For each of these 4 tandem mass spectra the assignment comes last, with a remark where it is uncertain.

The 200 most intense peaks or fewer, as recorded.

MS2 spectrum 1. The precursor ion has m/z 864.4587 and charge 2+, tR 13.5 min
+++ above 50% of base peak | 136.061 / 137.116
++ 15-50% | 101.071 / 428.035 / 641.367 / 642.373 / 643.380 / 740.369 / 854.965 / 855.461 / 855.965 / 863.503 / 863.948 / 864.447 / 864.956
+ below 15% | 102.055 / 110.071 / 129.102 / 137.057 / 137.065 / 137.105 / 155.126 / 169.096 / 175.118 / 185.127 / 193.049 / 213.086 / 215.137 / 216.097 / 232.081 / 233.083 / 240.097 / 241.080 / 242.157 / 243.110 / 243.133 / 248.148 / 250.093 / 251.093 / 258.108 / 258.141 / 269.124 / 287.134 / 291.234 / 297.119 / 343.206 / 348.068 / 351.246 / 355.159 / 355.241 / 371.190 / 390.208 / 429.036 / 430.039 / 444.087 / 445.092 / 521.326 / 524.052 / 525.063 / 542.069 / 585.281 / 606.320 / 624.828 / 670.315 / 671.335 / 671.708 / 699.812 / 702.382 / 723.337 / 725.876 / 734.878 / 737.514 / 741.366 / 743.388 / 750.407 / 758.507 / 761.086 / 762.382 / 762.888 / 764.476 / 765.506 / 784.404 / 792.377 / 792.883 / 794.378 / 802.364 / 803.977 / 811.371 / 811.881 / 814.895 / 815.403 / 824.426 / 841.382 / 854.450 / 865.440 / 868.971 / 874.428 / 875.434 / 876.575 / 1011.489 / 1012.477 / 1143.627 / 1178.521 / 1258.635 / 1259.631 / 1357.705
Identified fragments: 101.071 is imm(Q); 102.055 is imm(E); 137.116 is y1-H2O; 155.126 is y1; 215.137 is a2; 243.133 is b2; 291.234 is y2; 371.190 is b3; 521.326 is y4; 585.281 is b5; 734.878 is y12-NH3²⁺; 743.388 is y12²⁺; 864.447 is precursor²⁺; 864.956 is precursor²⁺ 13C; 1143.627 is y9; 1258.635 is y10; 1259.631 is y10 13C; 1357.705 is y11
Sequence: IEQVDK[Label:13C(6)15N(2)]EDEITEK[Label:13C(6)15N(2)]K[Label:13C(6)15N(2)]
How sure: 0.75
Close rivals: none close
Observed mass: 1726.903 Da

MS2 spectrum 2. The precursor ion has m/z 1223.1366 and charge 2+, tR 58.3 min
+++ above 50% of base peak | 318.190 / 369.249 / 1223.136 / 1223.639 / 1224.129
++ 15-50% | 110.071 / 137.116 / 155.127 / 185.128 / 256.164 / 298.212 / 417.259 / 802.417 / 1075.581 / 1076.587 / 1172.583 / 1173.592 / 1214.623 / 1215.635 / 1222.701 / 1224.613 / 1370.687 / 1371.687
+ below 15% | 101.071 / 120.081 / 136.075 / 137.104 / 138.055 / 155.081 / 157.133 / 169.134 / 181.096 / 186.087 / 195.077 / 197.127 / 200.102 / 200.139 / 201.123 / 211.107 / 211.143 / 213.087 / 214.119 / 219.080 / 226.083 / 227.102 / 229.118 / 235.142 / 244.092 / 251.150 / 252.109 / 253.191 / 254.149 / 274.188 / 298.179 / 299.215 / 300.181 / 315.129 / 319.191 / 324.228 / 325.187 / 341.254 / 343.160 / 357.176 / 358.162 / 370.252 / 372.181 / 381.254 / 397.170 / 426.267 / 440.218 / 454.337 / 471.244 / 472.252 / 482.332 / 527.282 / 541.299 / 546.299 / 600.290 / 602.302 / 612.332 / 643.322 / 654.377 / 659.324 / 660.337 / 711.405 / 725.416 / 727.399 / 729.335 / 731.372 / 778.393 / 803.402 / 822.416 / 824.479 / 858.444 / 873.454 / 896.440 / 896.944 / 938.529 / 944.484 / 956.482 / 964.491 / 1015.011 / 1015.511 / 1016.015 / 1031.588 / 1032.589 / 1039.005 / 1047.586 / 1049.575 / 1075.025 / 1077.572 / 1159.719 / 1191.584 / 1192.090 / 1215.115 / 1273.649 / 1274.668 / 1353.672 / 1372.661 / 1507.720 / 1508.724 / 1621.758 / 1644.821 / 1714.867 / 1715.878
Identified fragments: 110.071 is imm(H); 136.075 is imm(Y); 137.116 is y1-H2O; 155.127 is y1; 157.133 is a2; 185.128 is b2; 186.087 is internal-AN; 201.123 is internal-EV-CO; 211.107 is internal-EV-H2O; 214.119 is internal-VN; 226.083 is internal-NE-H2O; 229.118 is internal-EV; 244.092 is internal-NE; 252.109 is internal-NH; 256.164 is internal-AIA; 298.212 is b3; 299.215 is b3 13C; 300.181 is y2-H2O; 315.129 is internal-ANE; 318.190 is y2; 319.191 is y2 13C; 341.254 is a4; 343.160 is internal-NEV; 357.176 is internal-ALGD; 369.249 is b4; 370.252 is b4 13C; 417.259 is y3; 454.337 is a5; 482.332 is b5; 546.299 is y4; 643.322 is y5-NH3; 654.377 is b7; 660.337 is y5; 725.416 is b8; 731.372 is y6; 778.393 is b16-NH3²⁺; 802.417 is y7; 822.416 is b17²⁺; 824.479 is b9; 873.454 is y8; 896.440 is y17²⁺; 896.944 is y17²⁺ 13C; 938.529 is b10; 944.484 is y9; 1015.011 is b21²⁺; 1015.511 is b21²⁺ 13C; 1016.015 is b21²⁺ 13C2; 1039.005 is y20²⁺; 1047.586 is a11; 1075.581 is b11; 1076.587 is b11 13C; 1172.583 is y11; 1173.592 is y11 13C; 1214.623 is precursor-NH3²⁺; 1215.115 is precursor-NH3²⁺ 13C; 1223.136 is precursor²⁺; 1223.639 is precursor²⁺ 13C; 1273.649 is y12; 1353.672 is y13-NH3; 1370.687 is y13; 1371.687 is y13 13C; 1507.720 is y14; 1621.758 is y15; 1714.867 is b18
Sequence: LAIALGDAVNHPTPMAAAANEVYK[Label:13C(6)15N(2)]
How sure: 0.99
Close rivals: none close
Mods: a heavy SILAC label on K24
Calculated mass: 2444.2613 Da
Error: -1.1 ppm
Intensity explained: 71%
Bonds covered: 20 of 23
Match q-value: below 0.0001
Observed mass: 2444.259 Da

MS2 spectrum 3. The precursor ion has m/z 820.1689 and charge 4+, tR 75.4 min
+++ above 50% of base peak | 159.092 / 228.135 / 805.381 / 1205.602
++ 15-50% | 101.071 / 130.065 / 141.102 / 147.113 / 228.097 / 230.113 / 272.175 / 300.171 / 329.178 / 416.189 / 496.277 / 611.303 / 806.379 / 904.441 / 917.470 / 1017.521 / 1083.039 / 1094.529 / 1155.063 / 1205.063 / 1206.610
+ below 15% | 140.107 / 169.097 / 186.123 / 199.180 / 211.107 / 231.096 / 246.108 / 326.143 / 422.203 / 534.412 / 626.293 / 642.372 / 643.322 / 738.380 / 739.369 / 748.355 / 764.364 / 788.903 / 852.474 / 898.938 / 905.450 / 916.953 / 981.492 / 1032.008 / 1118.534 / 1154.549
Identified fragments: 101.071 is imm(Q); 147.113 is y1; 159.092 is imm(W); 211.107 is b2-NH3; 228.097 is internal-TSG-H2O; 228.135 is b2; 230.113 is internal-TQ; 231.096 is internal-TE; 246.108 is internal-TSG; 272.175 is internal-WL-CO; 300.171 is internal-WL; 329.178 is b3; 416.189 is internal-TQW; 496.277 is y4; 611.303 is y5; 626.293 is b5-NH3; 643.322 is b5; 738.380 is b6-H2O; 739.369 is b6-NH3; 748.355 is y6; 788.903 is y13²⁺; 805.381 is y7; 806.379 is y7 13C; 852.474 is b7-NH3; 904.441 is y8; 905.450 is y8 13C; 916.953 is y16²⁺; 981.492 is y17²⁺; 1017.521 is y9; 1032.008 is y18²⁺; 1154.549 is y21²⁺; 1205.063 is y22²⁺; 1205.602 is y11; 1206.610 is y11 13C
Sequence: INTQWLLTSGTTEANAWK[Carbamidomethyl]STLVGHDTFTK
How sure: 0.70
Close rivals: none close
Observed mass: 3276.646 Da

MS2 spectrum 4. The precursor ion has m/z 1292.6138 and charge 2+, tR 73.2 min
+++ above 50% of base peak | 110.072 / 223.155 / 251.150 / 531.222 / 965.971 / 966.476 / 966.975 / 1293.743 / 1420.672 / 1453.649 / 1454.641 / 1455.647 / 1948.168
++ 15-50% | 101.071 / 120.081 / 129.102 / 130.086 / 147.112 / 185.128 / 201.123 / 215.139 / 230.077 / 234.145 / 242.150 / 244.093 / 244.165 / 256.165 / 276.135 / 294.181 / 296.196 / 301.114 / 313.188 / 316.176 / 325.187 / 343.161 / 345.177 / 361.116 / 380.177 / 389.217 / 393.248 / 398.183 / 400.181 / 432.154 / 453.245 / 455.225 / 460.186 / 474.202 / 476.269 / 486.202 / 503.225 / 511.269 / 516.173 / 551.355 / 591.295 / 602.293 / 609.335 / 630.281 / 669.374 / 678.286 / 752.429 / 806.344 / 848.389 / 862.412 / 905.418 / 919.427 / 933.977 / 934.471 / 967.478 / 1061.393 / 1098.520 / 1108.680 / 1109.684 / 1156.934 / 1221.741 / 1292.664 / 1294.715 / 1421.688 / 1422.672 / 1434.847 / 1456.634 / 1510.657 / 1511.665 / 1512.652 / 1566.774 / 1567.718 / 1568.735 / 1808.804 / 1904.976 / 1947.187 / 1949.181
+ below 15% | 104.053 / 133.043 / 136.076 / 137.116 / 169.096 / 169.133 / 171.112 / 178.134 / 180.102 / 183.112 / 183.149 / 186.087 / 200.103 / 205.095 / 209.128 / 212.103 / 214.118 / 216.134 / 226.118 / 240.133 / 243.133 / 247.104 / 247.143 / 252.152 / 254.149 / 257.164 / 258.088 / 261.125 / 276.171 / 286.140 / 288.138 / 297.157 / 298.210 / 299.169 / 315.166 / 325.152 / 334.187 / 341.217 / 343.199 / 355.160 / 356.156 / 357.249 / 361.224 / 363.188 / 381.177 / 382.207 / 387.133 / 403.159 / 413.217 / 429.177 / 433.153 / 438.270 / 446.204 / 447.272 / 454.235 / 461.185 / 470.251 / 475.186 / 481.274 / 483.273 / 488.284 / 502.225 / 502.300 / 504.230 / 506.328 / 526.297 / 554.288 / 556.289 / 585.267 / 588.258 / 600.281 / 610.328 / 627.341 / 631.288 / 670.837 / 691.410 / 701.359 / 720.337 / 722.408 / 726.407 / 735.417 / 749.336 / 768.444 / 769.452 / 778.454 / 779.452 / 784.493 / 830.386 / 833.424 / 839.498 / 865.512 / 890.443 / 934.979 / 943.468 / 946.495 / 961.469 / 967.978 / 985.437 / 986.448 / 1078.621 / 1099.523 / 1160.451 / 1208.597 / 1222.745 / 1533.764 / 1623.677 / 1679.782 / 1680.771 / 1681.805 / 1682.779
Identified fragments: 101.071 is imm(Q); 104.053 is imm(M); 120.081 is imm(F); 129.102 is a1; 130.086 is y1-NH3; 133.043 is imm(C(cam)); 147.112 is y1; 276.171 is y2-H2O; 294.181 is y2; 315.166 is a3; 325.152 is b3-H2O; 343.161 is b3; 393.248 is y3; 400.181 is b4; 503.225 is a5; 504.230 is a5 13C; 506.328 is y4; 531.222 is b5; 602.293 is a6; 630.281 is b6; 631.288 is b6 13C; 691.410 is y6; 778.454 is y7; 905.418 is b9; 1453.649 is y12; 1454.641 is y12 13C; 1455.647 is y12 13C2; 1679.782 is y14
Sequence: [Carbamidomethyl]-VADGMVFGALLPC[Carbamidomethyl]EEC[Carbamidomethyl]SGQLVFK
How sure: 0.35
Close rivals: none close
Observed mass: 2583.213 Da

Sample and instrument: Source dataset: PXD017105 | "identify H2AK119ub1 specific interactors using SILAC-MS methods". The specimen is from Homo sapiens. The sample: strain: HEK293T; material: nuclear extract pull-down; extract: mononucleosome pull-down, in-gel digest; bait: H2AK119ub1 mononucleosome and unmodified H2A mononucleosome mixed. Enzyme: trypsin. MS instrument: Q Exactive | fragmentation: HCD.